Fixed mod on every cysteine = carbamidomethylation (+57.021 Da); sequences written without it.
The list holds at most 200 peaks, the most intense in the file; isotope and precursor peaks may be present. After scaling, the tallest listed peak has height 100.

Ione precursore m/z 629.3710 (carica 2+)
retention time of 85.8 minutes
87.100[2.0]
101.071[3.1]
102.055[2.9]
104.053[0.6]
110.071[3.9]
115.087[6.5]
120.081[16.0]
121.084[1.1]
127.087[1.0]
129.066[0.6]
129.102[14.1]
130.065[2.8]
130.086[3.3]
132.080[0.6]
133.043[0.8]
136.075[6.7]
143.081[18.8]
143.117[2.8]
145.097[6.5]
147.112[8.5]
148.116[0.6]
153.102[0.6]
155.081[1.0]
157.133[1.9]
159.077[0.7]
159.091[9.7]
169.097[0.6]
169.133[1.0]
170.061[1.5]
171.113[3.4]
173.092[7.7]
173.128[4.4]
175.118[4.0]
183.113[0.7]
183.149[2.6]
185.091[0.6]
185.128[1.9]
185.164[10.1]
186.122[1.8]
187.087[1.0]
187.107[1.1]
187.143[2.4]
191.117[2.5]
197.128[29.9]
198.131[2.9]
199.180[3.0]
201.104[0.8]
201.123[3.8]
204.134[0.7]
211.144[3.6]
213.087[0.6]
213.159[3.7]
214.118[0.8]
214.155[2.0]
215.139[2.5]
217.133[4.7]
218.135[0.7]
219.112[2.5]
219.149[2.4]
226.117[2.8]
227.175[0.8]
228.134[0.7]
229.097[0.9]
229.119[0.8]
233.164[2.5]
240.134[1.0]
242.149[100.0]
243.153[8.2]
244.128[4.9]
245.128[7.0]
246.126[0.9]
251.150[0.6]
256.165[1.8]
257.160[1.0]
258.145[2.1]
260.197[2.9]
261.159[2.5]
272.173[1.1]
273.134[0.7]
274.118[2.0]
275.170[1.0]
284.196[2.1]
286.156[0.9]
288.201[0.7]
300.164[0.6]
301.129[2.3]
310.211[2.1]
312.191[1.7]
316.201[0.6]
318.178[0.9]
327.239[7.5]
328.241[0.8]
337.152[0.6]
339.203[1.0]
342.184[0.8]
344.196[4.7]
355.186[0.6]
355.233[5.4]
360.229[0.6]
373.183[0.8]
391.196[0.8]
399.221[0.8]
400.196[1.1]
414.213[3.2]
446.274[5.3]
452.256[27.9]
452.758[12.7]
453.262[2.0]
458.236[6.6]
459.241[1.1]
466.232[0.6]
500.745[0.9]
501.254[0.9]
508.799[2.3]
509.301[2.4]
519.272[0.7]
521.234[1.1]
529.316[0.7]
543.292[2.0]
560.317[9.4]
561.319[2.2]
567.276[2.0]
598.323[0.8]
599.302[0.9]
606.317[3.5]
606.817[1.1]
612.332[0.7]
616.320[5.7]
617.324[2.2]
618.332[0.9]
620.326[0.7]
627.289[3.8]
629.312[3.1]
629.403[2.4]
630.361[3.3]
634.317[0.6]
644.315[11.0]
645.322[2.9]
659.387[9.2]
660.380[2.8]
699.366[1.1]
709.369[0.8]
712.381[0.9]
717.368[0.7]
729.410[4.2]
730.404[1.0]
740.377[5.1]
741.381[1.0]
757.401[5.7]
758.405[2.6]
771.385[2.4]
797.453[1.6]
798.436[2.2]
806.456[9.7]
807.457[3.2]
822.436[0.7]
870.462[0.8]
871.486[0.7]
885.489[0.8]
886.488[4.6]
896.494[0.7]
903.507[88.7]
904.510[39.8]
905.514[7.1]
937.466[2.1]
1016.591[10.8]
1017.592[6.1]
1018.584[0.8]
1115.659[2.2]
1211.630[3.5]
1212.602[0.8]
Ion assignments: y1 = 147.112; y2 = 260.197; y3 = 446.274; y4 = 560.317; y5 = 659.387; y6 = 806.456; y7 = 903.507; y7^2+ = 452.256; y8 = 1016.591; y8^2+ = 508.799; y9 = 1115.659; b2 = 143.081; b3 = 242.149; b4 = 355.233; y1-H2O = 129.102; y1-NH3 = 130.086; y4-NH3 = 543.292; y7-NH3 = 886.488; a2 = 115.087; a3 = 214.155; a4 = 327.239; int AV-CO = 143.117; int AV = 171.113; int LP-CO = 183.149; int VL-CO = 185.164; int VN-CO = 186.122; int LP = 211.144; int VL = 213.159; int VN = 214.118; int PF-CO = 217.133; int PF = 245.128; int NW-CO = 273.134; int AVL = 284.196; int NW = 301.129; int VLP = 310.211; int PFV = 344.196; int VNW = 400.196; int NWL = 414.213; int PFVN = 458.236; int PFVNW = 644.315; int PFVNWL = 757.401; imm. F = 120.081; imm. W = 159.091; imm. F isotope = 121.084; y1 isotope = 148.116; int PF-CO isotope = 218.135; b3 isotope = 243.153; a4 isotope = 328.241; y7^2+ isotope = 452.758; y7^2+ 2nd isotope = 453.262; int PFVN isotope = 459.241; y8^2+ isotope = 509.301; y4 isotope = 561.319; int PFVNW isotope = 645.322; int PFVNWL isotope = 758.405; y6 isotope = 807.457; y7 isotope = 904.510; y7 2nd isotope = 905.514; y8 isotope = 1017.592
Top candidate: AAVLPFVNWLK (confidence 0.99)
Mods: none
Elemental formula: C63H96N14O13
Calculated monoisotopic mass: 1256.7281 Da
Mass error: -0.5 ppm
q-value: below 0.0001
Species: Nasonia vitripennis
Measured neutral mass: 1256.727 Da
Order taken from the database: none

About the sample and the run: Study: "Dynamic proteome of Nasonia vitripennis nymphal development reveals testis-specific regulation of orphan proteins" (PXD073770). Sample organism: Nasonia vitripennis. The protease here was trypsin. Run on Q Exactive HF.